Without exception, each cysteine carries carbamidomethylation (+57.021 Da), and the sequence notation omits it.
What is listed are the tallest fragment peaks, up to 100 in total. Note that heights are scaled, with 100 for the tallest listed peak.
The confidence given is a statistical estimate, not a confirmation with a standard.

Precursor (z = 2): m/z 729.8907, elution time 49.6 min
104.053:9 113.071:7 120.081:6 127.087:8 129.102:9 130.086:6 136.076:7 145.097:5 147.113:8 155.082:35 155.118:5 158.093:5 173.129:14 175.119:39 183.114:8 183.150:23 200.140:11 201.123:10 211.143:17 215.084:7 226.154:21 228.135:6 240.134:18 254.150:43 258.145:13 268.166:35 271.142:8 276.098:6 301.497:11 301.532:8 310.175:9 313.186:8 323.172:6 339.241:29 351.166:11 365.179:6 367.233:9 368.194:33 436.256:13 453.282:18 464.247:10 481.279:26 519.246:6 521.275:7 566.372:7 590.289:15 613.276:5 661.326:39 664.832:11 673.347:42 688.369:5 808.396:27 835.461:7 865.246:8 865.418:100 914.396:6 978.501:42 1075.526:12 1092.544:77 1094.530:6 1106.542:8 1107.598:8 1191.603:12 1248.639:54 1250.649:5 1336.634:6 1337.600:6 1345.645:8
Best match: LPGVNLGFAAQTDR
Chance of being right: 0.99
Formula: C64H103N19O20; Intensity explained: 71%; Cleavages seen: 10 of 13; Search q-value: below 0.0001
Peaks accounted for: [(175.119, "y1"), (590.289, "y5"), (661.326, "y6"), (808.396, "y7"), (865.418, "y8"), (978.501, "y9"), (1092.544, "y10"), (1191.603, "y11"), (1248.639, "y12"), (673.347, "y13^2+"), (211.143, "b2"), (268.166, "b3"), (367.233, "b4"), (481.279, "b5"), (158.093, "y1-17"), (1075.526, "y10-17"), (664.832, "y13-17^2+"), (464.247, "b5-17"), (183.150, "a2"), (339.241, "a4"), (453.282, "a5"), (127.087, "internal PG-28"), (155.082, "internal PG"), (200.140, "internal NL-28"), (228.135, "internal NL"), (254.150, "internal PGV"), (271.142, "internal GVN"), (368.194, "internal PGVN"), (120.081, "immonium F")]

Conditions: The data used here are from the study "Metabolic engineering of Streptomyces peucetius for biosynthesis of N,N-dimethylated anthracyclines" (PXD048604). Source organism: Streptomyces peucetius subsp. caesius. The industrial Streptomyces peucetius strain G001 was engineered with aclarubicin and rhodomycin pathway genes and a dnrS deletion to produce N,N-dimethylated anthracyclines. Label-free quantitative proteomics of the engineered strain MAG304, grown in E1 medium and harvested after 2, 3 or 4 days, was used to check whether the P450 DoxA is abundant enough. Protease used: trypsin. The peptide ions were fragmented by HCD; the mass spectrometer was Q Exactive HF.